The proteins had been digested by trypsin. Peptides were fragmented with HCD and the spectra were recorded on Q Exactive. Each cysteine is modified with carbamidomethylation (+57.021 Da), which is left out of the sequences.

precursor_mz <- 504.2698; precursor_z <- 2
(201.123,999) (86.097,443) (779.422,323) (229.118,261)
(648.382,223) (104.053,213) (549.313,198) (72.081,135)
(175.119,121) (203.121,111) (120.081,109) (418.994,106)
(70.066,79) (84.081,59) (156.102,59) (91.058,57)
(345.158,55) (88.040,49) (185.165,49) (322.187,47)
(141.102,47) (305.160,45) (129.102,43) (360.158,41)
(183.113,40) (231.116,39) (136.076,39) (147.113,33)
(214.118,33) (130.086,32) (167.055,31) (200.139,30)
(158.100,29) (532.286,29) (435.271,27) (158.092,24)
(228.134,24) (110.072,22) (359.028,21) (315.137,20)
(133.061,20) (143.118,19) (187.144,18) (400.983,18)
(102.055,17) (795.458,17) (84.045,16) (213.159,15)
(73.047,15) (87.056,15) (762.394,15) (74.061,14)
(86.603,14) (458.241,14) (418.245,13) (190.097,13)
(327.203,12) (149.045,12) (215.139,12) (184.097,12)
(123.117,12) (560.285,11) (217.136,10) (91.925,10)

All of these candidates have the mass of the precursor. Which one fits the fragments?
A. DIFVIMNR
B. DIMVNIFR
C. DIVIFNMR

Option B. Matched b and y ions stand at 3 for A, 8 for B and 3 for C.

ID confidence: very strong, 99%
Fragment assignments: a2+ = 201.123, imm(L/I) = 86.097, y6+ = 779.422, b2+ = 229.118, y5+ = 648.382, imm(M) = 104.053, y4+ = 549.313, imm(V) = 72.081, y1+ = 175.119, MV-CO internal = 203.121, imm(F) = 120.081, MVN internal = 345.158, a1+ = 88.040, y2+ = 322.187, y2-NH3+ = 305.160, b3+ = 360.158, MV internal = 231.116, VN internal = 214.118, NI-CO internal = 200.139, y4-NH3+ = 532.286, y3+ = 435.271, y1-NH3+ = 158.092, NI internal = 228.134, imm(N) = 87.056, y6-NH3+ = 762.394, IMVN internal = 458.241, y3-NH3+ = 418.245, VNI internal = 327.203